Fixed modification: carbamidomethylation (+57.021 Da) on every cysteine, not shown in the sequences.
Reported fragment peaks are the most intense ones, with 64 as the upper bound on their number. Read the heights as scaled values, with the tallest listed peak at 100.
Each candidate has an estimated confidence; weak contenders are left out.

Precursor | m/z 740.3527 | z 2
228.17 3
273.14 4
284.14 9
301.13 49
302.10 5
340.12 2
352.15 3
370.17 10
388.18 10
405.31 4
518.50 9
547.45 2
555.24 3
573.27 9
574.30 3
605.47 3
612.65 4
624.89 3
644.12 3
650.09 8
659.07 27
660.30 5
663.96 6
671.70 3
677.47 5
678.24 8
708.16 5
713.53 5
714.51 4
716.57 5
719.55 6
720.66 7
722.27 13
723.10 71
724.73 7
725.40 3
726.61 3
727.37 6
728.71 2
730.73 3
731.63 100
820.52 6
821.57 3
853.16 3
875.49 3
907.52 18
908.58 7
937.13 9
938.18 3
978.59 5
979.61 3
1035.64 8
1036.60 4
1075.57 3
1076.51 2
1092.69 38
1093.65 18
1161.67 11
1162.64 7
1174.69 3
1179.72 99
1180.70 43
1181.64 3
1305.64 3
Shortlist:
1. YHSGGASTNSIVMR (near certain, 99%)
Modifications: none
Elemental formula: C61H98N20O21S
Monoisotopic mass: 1478.6936 Da
Explained intensity: 70%
Bond coverage: 12 of 13
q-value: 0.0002
Fragment ions: 273.14: a2, 284.14: b2-NH3, 301.13: b2, 370.17: b3-H2O, 388.18: b3, 405.31: y3, 518.50: y4 or y10++, 555.24: b6-H2O, 573.27: b6, 574.30: b6 isotope, 605.47: y5, 659.07: y13++, 719.55: y6, 731.63: parent-H2O++, 820.52: y7, 821.57: y7 isotope, 875.49: b9, 907.52: y8, 908.58: y8 isotope, 978.59: y9, 979.61: y9 isotope, 1035.64: y10, 1036.60: y10 isotope, 1092.69: y11, 1093.65: y11 isotope, 1161.67: y12-H2O, 1174.69: b12, 1179.72: y12, 1180.70: y12 isotope, 1305.64: b13

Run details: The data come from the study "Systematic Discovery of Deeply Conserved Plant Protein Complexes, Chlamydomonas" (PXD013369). The sample comes from Chlamydomonas reinhardtii. The sample: run type: fraction series; strain: UTEX 2337 (cell wall-less); material: whole cells; extract: nuclear extract (CelLytic PN kit); method: size exclusion fractionation (BioSep-SEC-s4000), Orbitrap Fusion; fraction: 27. Protein cleavage by trypsin. Fragment m/z values are accurate only to about 0.5.